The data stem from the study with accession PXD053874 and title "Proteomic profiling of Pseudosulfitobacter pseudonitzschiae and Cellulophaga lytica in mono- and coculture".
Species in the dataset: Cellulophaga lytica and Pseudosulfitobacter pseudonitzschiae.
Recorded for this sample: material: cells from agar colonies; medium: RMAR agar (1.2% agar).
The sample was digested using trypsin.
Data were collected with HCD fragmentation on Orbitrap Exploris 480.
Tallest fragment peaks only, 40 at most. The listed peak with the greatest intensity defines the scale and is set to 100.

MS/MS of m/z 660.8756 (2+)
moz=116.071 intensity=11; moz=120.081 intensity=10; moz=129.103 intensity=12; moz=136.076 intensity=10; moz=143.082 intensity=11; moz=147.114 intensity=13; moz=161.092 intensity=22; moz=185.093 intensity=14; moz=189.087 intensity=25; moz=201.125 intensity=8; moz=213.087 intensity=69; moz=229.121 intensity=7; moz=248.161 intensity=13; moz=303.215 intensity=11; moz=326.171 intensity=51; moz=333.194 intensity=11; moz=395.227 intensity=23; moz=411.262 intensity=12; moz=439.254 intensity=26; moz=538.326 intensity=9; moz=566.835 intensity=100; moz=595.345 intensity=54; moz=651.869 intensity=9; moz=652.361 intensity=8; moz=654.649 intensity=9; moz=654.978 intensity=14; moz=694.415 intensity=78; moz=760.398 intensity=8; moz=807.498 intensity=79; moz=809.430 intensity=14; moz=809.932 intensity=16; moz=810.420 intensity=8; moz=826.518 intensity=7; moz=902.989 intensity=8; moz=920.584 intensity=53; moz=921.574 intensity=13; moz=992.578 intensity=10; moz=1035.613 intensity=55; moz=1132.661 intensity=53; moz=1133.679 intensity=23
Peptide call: STPDILVSIFTK (confidence 99%)
Mods: none; Chemical formula: C61H101N13O19; Mass error: +2.3 ppm; Explained intensity: 80%; Bond coverage: 9 of 11; Source protein: DUF4136 domain-containing protein (Celly_0689, F0RBQ7); Measured neutral mass: 1319.737 Da; Termini: one end was not made by the enzyme
Ions assigned: 120.081: imm. F, 129.103: y1-H2O, 147.114: y1, 161.092: a2, 185.093: internal PD-CO, 189.087: b2, 201.125: internal SI, 213.087: internal PD, 248.161: y2, 326.171: internal PDI, 395.227: y3, 439.254: internal PDIL, 538.326: internal PDILV, 566.835: y10^2+, 595.345: y5, 651.869: parent-H2O^2+, 652.361: parent-NH3^2+, 694.415: y6, 807.498: y7, 920.584: y8, 1035.613: y9, 1132.661: y10